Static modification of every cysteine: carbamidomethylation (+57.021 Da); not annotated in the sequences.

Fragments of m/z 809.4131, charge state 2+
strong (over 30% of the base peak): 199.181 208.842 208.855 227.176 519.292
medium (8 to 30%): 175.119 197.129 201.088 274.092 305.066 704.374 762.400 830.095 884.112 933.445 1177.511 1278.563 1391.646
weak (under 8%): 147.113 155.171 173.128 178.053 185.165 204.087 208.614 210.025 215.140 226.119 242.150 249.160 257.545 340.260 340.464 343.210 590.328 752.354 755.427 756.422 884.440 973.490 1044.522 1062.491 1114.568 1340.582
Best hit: IILTDENDNAPQFK (prob. 99%)
Chemical formula: C71H112N18O25 | Monoisotopic mass: 1616.8046 Da | Explained intensity: 39% | Backbone bonds with an ion: 9 of 13 | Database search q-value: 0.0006 | Source protein: Protocadherin Fat 2 (Fat2, Q5F226) | Residues: 2573-2586 | Measured neutral mass: 1616.812 Da
Annotated peaks:
- 147.11: y1
- 199.18: a2
- 227.18: b2
- 340.26: b3
- 519.29: y4
- 590.33: y5
- 704.37: y6
- 933.45: y8
- 1062.49: y9
- 1177.51: y10
- 1278.56: y11
- 1391.65: y12

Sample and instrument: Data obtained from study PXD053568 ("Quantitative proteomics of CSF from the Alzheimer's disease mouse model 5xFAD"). The sample was obtained from Mus musculus. Sample details: material: cerebrospinal fluid. Enzyme: trypsin. Spectra were recorded on Q Exactive HF using HCD fragmentation.